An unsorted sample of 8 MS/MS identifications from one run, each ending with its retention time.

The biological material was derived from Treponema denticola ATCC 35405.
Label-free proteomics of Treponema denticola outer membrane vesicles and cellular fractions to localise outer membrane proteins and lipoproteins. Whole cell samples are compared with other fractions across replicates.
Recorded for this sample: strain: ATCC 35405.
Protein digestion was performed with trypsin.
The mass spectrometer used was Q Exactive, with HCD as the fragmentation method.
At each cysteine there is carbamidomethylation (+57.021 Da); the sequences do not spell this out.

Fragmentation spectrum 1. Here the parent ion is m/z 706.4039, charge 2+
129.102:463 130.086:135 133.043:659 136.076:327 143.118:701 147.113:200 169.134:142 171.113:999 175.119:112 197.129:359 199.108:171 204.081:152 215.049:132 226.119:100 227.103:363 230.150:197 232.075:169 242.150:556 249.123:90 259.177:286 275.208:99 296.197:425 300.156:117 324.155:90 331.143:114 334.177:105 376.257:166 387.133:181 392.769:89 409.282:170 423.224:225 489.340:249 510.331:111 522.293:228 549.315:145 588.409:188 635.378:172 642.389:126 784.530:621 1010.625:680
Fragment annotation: 147.113: y1 +K, 275.208: y2 +K, 376.257: y3 +T, 489.340: y4 +L, 588.409: y5 +V, 784.530: y7 +PV, 392.769: y7^2+, 1010.625: y9 +PE, 171.113: b2 +GL, 242.150: b3 +A, 129.102: y1-H2O, 130.086: y1-NH3, 143.118: a2, 169.134: internal-PV-CO, 197.129: internal-PV, 199.108: internal-PE-CO, 204.081: internal-AC-CO, 227.103: internal-PE, 230.150: internal-TK, 232.075: internal-AC, 296.197: internal-PVV, 324.155: internal-PEP, 387.133: internal-CPE, 409.282: internal-PVVL, 423.224: internal-PEPV, 510.331: internal-PVVLT, 522.293: internal-PEPVV, 635.378: internal-PEPVVL, 133.043: immonium C(cam)
Peptide call: GLACPEPVVLTKK [99%]
Retention time: 47.4 min

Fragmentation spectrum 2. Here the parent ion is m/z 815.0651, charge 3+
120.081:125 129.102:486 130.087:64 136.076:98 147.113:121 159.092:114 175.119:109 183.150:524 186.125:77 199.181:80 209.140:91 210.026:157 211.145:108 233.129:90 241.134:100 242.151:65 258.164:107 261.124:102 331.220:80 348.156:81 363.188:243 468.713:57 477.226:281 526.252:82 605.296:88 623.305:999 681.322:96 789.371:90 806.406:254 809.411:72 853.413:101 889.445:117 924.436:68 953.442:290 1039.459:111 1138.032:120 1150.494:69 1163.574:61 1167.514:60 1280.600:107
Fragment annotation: 147.113: y1 +K, 363.188: y3 +SE, 526.252: y4 +Y, 623.305: y5 +P, 809.411: y7 +SV, 924.436: y8 +D, 1039.459: y9 +D, 1167.514: y10 +Q, 1280.600: y11 +I, 806.406: b7, 953.442: b8 +M[Oxidation], 477.226: b8^2+, 1163.574: b10 +PI, 129.102: y1-H2O, 130.087: y1-NH3, 605.296: y5-H2O, 1150.494: y10-NH3, 789.371: b7-NH3, 889.445: b8-CH4SO, 468.713: b8-NH3^2+, 183.150: internal-PI-CO, 211.145: internal-PI, 233.129: internal-PY-CO, 242.151: internal-IQ, 261.124: internal-PY, 348.156: internal-PYS, 120.081: immonium F, 136.076: immonium Y
Peptide call: KLDTFSNM[Oxidation]PIIQDDSVPYSEK [99%]
Retention time: 62.6 min

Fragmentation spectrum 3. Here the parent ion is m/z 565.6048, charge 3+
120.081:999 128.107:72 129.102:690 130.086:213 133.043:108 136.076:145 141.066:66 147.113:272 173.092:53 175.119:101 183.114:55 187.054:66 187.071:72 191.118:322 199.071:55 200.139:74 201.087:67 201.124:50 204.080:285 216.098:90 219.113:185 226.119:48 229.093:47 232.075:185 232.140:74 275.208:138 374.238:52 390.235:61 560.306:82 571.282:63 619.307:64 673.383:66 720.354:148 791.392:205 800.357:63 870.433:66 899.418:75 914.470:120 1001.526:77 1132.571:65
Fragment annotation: 147.113: y1 +K, 275.208: y2 +K, 390.235: y3 +D, 619.307: y5 +ND, 720.354: y6 +T, 791.392: y7 +A, 1132.571: y11, 219.113: b2 +FA, 129.102: y1-H2O, 130.086: y1-NH3, 191.118: a2, 173.092: internal-AT, 201.087: internal-AE, 216.098: internal-SQ, 229.093: internal-GGN, 120.081: immonium F
Peptide call: FAESQGGNIATNDDKK [99%]
Retention time: 26.3 min

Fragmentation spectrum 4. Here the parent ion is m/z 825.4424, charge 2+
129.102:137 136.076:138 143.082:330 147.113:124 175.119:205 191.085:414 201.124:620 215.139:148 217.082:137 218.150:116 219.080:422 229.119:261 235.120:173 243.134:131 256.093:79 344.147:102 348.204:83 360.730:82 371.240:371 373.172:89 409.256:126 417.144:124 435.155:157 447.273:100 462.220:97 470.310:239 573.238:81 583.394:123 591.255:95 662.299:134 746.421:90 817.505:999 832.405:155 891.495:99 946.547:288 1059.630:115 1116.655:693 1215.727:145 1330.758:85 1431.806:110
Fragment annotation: 175.119: y1 +R, 371.240: y3 +PV, 470.310: y4 +V, 583.394: y5 +I, 817.505: y7 +PH, 409.256: y7^2+, 946.547: y8 +E, 1059.630: y9 +I, 1116.655: y10 +G, 1215.727: y11 +V, 1330.758: y12 +D, 1431.806: y13 +T, 219.080: b2 +SM, 435.155: b4 +TD, 417.144: b4-H2O, 573.238: b6-H2O, 191.085: a2, 215.139: internal-IE-CO, 217.082: internal-TD, 235.120: internal-PH, 243.134: internal-IE, 348.204: internal-PHI, 373.172: internal-TDVG, 447.273: internal-PHIV
Peptide call: SMTDVGIEPHIVPVR [99%]
Another precursor seems to contribute: DLDSASDLGLAEEDAK/2 at m/z 824.88, with 147.113: y1, 218.150: y2, 229.119: b2, 344.147: b3, 462.220: y4, 662.299: y6, 832.405: y8
Retention time: 63.6 min

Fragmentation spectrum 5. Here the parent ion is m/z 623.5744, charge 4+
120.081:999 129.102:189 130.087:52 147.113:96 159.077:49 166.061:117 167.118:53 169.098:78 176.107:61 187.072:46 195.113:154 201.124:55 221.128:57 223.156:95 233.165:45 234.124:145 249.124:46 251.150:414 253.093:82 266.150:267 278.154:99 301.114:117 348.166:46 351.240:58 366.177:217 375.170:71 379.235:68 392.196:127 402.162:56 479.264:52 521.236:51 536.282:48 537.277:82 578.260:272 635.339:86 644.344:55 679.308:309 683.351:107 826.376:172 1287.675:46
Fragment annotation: 147.113: y1 +K, 278.154: y2 +M, 392.196: y3 +N, 521.236: y4 +E, 578.260: y5 +G, 679.308: y6 +T, 826.376: y7 +F, 251.150: b2 +LH, 366.177: b3 +D, 479.264: b4 +L, 536.282: b5 +G, 683.351: b6 +F, 537.277: b9^2+ +KFD, 1287.675: b11 +LT, 644.344: b11^2+, 129.102: y1-H2O, 130.087: y1-NH3, 375.170: y3-NH3, 348.166: b3-H2O, 635.339: b11-H2O^2+, 223.156: a2, 159.077: internal-TG, 167.118: internal-PP-CO, 169.098: internal-PA, 187.072: internal-GE, 195.113: internal-PP, 221.128: internal-FT-CO, 249.124: internal-FT, 253.093: internal-HD, 266.150: internal-PPA, 301.114: internal-GEN, 379.235: internal-PPAL, 402.162: internal-TGEN, 120.081: immonium F
Peptide call: LHDLGFKFDLTPPALFTGENMK [99%]
Retention time: 77.8 min

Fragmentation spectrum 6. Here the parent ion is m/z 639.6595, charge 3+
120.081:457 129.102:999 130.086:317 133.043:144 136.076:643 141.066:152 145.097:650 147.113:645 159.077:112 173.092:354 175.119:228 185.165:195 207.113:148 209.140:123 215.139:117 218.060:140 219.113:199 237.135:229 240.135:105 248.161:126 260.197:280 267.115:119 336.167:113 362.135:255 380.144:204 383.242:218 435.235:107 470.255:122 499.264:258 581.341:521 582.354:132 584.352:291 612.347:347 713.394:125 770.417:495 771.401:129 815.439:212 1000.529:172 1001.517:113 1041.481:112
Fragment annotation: 147.113: y1 +K, 383.242: y3 +HV, 581.341: y5 +PT, 815.439: y7 +SF, 1000.529: y10 +GGA, 499.264: b5, 612.347: b6 +I, 713.394: b7 +T, 770.417: b8 +G, 129.102: y1-H2O, 130.086: y1-NH3, 435.235: y8-NH3^2+, 120.081: b2-NH3^2+, 584.352: a6, 336.167: internal-PTH
Peptide call: VRDAGITGM[Oxidation]GGASFPTHVK [99%]
Retention time: 41.4 min

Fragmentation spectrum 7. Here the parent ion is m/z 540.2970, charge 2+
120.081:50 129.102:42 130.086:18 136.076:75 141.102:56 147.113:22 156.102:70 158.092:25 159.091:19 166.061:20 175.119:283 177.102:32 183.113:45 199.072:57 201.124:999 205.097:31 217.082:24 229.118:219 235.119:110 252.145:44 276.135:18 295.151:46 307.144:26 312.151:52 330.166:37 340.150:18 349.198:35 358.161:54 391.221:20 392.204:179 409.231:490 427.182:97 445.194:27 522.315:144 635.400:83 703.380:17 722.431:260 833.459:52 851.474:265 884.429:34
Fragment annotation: 175.119: y1 +R, 409.231: y3 +PH, 522.315: y4 +I, 635.400: y5 +L, 722.431: y6 +S, 851.474: y7 +E, 229.118: b2 +DI, 358.161: b3 +E, 445.194: b4 +S, 158.092: y1-NH3, 295.151: y2-NH3, 391.221: y3-H2O, 392.204: y3-NH3, 833.459: y7-H2O, 340.150: b3-H2O, 427.182: b4-H2O, 201.124: a2, 330.166: a3, 199.072: internal-ES-H2O, 217.082: internal-ES, 235.119: internal-PH
Peptide call: DIESLIPHR [99%]
Retention time: 60.9 min

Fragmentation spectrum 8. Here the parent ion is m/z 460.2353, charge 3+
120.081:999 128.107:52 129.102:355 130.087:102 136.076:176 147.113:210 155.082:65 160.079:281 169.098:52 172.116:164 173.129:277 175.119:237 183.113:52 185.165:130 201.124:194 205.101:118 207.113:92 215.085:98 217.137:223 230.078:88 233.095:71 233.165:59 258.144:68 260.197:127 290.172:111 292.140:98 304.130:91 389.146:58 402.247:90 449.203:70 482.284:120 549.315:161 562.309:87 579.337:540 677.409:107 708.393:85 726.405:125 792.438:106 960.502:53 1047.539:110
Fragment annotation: 175.119: y1 +R, 482.284: y4 +GHI, 579.337: y5 +P, 290.172: y5^2+, 726.405: y6 +F, 960.502: y8 +SF, 1047.539: y9 +S, 233.095: b2 +MT, 562.309: y5-NH3, 215.085: b2-H2O, 205.101: a2, 155.082: internal-PG, 173.129: internal-TV-CO, 183.113: internal-TV-H2O, 201.124: internal-TV, 292.140: internal-PGH, 120.081: immonium F
Peptide call: MTVSSFFPGHIR [99%]
Retention time: 67.1 min